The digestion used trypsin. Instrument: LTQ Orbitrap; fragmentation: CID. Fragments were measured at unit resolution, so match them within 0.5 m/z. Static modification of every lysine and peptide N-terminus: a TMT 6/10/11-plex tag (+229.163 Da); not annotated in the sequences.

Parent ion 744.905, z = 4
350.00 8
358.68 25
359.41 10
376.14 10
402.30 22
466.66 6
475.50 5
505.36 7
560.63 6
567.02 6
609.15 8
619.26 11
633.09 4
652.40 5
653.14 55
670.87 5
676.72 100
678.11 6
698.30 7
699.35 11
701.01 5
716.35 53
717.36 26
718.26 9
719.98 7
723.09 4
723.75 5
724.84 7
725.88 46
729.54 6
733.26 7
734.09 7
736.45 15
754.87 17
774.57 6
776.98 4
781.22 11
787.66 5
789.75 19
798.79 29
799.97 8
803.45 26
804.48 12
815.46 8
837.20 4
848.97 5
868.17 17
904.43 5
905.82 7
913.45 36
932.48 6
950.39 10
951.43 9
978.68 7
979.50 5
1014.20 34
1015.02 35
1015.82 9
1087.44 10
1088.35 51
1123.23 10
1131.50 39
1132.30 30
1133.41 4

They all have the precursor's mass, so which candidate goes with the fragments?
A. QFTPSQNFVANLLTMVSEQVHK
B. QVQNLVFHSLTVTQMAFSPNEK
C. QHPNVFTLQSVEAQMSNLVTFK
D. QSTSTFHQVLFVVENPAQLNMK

B - QVQNLVFHSLTVTQMAFSPNEK. Per candidate, the matched b and y ions number 6 for A, 18 for B, 8 for C and 6 for D.

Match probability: 0.99
Marked peaks:
y4: 716.35
b18^2: 1131.50
b14^2: 913.45
b16^2: 1014.20
b12^2: 798.79
y5: 803.45
y4 M+1: 717.36
y4^2: 358.68
y5^2: 402.30
b12-H2O^2 or b12-NH3^2: 789.75
y5 M+1: 804.48
y3: 619.26
b4: 699.35
y6: 950.39
b17^2: 1087.44
y1: 376.14
b15^2: 978.68
y2: 505.36
y6-H2O: 932.48
b13^2: 848.97